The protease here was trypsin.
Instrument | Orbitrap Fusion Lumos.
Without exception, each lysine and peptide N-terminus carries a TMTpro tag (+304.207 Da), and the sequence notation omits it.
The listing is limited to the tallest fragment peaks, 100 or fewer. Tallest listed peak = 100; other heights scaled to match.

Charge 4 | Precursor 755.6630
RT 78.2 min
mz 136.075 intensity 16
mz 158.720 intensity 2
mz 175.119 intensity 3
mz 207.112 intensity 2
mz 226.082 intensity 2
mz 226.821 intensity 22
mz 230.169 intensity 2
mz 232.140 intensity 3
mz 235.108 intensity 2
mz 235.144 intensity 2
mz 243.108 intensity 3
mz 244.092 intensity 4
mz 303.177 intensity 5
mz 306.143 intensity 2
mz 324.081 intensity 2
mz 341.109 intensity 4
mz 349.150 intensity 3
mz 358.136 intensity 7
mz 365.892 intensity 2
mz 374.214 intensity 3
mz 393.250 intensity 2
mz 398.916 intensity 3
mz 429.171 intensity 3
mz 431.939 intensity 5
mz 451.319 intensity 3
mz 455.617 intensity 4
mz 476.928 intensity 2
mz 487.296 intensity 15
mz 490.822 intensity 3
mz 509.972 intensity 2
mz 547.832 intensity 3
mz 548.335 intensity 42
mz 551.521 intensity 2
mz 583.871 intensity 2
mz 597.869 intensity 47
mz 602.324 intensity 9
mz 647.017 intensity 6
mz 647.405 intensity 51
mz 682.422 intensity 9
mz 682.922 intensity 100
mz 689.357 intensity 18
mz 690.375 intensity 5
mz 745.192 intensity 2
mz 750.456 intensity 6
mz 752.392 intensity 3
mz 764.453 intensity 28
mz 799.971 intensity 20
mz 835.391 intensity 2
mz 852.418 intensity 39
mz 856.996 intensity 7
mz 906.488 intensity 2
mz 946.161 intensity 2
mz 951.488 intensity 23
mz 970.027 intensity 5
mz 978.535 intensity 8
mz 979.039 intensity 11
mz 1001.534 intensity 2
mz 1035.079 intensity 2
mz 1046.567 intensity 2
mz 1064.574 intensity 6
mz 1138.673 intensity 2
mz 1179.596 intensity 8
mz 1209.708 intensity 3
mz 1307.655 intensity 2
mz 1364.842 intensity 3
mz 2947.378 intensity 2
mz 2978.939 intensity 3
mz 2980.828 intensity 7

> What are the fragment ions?
y1 at 175.119, y2 at 232.140, y3 at 303.177, y4 at 374.214, y5 at 487.296, y6 at 602.324, y7 at 689.357, y8 at 852.418, y9 at 951.488, y10 at 1064.574, y11 at 1179.596, y12 at 1307.655, b4²⁺ at 490.822, b5²⁺ at 548.335, b6²⁺ at 597.869, b7²⁺ at 647.405, b8 at 1364.842, b8²⁺ at 682.922, b9²⁺ at 764.453, b10²⁺ at 799.971, b11²⁺ at 856.996, b13²⁺ at 978.535, b14²⁺ at 1035.079, y8-NH3 at 835.391, y10-H2O at 1046.567, b13-NH3²⁺ at 970.027, int(AY-CO) at 207.112, int(AY) at 235.108, int(NQ) at 243.108, int(QD) at 244.092, int(AYA) at 306.143, int(YAN) at 349.150, int(NQD) at 358.136, int(ANQD) at 429.171, immonium Y at 136.075, b13²⁺ iso1 at 979.039

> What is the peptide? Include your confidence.
SKGVDVVAYANQDLVYSDLAAGR
ID confidence: 0.99

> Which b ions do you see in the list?
b4, b5, b6, b7, b8, b9, b10, b11, b13 and b14.